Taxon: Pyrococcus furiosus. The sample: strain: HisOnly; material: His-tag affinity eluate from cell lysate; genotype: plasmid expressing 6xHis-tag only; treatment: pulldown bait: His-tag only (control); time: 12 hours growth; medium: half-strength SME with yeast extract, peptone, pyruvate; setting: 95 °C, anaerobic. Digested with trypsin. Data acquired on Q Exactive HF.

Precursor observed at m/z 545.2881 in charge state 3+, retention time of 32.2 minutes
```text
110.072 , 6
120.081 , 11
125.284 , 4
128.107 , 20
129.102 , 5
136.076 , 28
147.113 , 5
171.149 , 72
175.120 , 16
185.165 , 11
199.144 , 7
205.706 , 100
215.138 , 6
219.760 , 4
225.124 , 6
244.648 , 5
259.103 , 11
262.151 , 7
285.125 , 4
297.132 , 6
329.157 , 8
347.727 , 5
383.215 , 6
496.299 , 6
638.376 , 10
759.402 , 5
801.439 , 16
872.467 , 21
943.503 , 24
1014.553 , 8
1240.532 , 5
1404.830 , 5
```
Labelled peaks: 110.072: H immonium | 136.076: Y immonium | 171.149: a2 | 175.120: y1 | 199.144: b2 | 259.103: internal SGN | 383.215: y3 | 496.299: y4 | 638.376: y6 | 801.439: y7 | 872.467: y8 | 943.503: y9 | 1014.553: y10
Assignment: VVSGNYAAAYAALHAR
Confidence: very high
Monoisotopic mass: 1632.8372 Da | Precursor error: +3.2 ppm | Source protein: Ketoisovalerate oxidoreductase subunit VorA (vorA, Q51801) | Protein positions: 9-24 | Precursor neutral mass: 1632.842 Da | Stretches of unproven order: S3-Y6, H14-A15